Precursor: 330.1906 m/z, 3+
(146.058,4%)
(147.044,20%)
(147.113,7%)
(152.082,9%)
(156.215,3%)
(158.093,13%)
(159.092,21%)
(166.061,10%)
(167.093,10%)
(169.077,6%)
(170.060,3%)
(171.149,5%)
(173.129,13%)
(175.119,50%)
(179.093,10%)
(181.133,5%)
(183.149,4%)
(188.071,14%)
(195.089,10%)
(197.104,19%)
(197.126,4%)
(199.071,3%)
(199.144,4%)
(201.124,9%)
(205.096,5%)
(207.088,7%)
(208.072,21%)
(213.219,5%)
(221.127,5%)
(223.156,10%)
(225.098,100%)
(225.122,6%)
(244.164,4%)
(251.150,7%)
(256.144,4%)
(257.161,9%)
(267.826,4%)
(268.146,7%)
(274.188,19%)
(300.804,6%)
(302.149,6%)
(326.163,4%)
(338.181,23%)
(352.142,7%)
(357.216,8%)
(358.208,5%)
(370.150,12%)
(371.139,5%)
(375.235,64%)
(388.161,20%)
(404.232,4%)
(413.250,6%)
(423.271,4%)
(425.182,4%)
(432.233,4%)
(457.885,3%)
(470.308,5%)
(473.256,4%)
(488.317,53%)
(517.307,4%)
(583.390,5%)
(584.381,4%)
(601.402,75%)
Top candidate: YSHLLTVR
Probability: 0.99
Modifications: none
Calculated mass: 987.5502 Da
Cleavages seen: 6 of 7
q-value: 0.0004
Species: Rattus norvegicus
Measured neutral mass: 987.550 Da
Residues whose order the peaks leave open: S2-H3
What each peak is:
ion	m/z
y1-NH3+	158.093
int. TV-CO	173.129
y1+	175.119
int. SH-CO	197.104
int. TV	201.124
int. SH-H2O	207.088
int. HL-CO	223.156
int. SH	225.098
int. HL	251.150
y2-NH3+	257.161
y2+	274.188
int. SHL	338.181
y3-NH3+	358.208
b3-H2O+	370.150
y3+	375.235
b3+	388.161
y7++	413.250
y4-H2O+	470.308
y4+	488.317
y5-H2O+	583.390
y5-NH3+	584.381
y5+	601.402

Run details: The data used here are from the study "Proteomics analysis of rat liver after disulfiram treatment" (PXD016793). Sample origin: Rattus norvegicus. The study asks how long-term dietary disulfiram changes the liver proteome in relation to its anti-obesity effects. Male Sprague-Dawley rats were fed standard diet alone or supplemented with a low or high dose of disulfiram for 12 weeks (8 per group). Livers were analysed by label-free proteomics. Sample details: strain: Sprague-Dawley; material: liver; treatment: disulfiram; dose: 100 mg/kg body weight; medium: standard diet; time: 12 weeks. Peptides were generated by digestion with trypsin. Spectra were recorded on Q Exactive using HCD fragmentation.